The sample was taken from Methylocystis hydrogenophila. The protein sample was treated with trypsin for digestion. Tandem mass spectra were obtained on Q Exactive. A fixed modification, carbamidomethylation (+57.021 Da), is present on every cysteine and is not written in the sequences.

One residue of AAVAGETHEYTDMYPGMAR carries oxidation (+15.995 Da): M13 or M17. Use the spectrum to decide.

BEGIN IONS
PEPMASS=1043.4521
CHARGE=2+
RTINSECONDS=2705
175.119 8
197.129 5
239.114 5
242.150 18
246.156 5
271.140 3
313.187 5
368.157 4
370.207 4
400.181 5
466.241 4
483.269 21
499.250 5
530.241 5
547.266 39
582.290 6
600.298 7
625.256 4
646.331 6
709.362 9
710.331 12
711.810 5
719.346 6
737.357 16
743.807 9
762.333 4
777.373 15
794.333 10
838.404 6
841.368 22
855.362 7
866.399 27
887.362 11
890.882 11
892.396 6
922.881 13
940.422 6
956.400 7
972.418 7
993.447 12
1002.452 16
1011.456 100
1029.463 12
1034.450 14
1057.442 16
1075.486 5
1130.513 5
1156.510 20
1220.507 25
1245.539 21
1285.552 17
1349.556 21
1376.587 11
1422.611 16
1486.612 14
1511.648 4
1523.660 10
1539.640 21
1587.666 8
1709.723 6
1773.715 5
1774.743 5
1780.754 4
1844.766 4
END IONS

The fragment evidence, y5 at 547.266, y6 at 710.331 and b14 at 1539.640, agrees with M17 but not with M13. Site assignment: M17 (AAVAGETHEYTDMYPGM[Oxidation]AR).

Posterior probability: 95%
Labelled peaks:
175.12	y1
239.11	internal TH
242.15	b3
246.16	y2
313.19	b4
368.16	internal ETH
370.21	b5
483.27	y5-CH4SO
499.25	b6
530.24	y5-NH3
547.27	y5
582.29	b7-H2O
600.30	b7
646.33	y6-CH4SO
709.36	a8
710.33	y6
711.81	y12-CH4SO++
719.35	b8-H2O
737.36	b8
743.81	y12++
762.33	y13-CH4SO++
777.37	y7-CH4SO
794.33	y13++
838.40	a9
841.37	y7
855.36	y15-CH4SO++
866.40	b9
887.36	y15++
890.88	y16-CH4SO++
892.40	y8-CH4SO
922.88	y16++
940.42	y17-CH4SO++
956.40	y8
972.42	y17++
993.45	y9-CH4SO
1011.46	b10-H2O
1029.46	b10
1034.45	parent-H2O++
1057.44	y9
1130.51	b11
1156.51	y10-CH4SO
1220.51	y10
1245.54	b12
1285.55	y11-CH4SO
1349.56	y11
1376.59	b13
1422.61	y12-CH4SO
1486.61	y12
1511.65	a14
1523.66	y13-CH4SO
1539.64	b14
1587.67	y13
1709.72	y15-CH4SO
1773.72	y15
1780.75	y16-CH4SO
1844.77	y16